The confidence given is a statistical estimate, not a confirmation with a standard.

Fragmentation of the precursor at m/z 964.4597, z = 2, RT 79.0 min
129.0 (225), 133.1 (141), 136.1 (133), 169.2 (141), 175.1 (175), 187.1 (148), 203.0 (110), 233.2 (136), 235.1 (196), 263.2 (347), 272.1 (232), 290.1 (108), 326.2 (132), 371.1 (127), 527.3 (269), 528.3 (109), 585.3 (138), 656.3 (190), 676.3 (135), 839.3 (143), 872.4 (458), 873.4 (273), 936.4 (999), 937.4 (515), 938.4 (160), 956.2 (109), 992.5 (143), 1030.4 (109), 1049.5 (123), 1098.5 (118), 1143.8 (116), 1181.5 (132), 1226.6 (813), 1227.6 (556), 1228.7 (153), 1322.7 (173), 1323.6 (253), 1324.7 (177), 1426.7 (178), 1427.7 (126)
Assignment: MASVSSGMQLPPGFKM[Oxidation]PF
Confidence in the match: 90%
Also possible: nothing close
Mods: oxidation on M16; Error: +0.3 ppm; Explained intensity: 49%; Bonds covered: 6 of 17; Residues whose order the peaks leave open: M1-A2, V4-Q9, P12-M16, P17-F18
Interpreted peaks: a2+ 175.1; b2+ 203.0; y2+ 263.2; b3-H2O+ 272.1; b3+ 290.1; b4-H2O+ 371.1; y7+ 839.3; y8+ 936.4; y8+ isotope 937.4; b10+ 992.5; y9+ 1049.5; b13-NH3+ 1226.6; b13-NH3+ isotope 1227.6

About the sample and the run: The digestion used trypsin. Peptides were fragmented with HCD and the spectra were recorded on Orbitrap Fusion. Fragment tolerance: 0.5 m/z.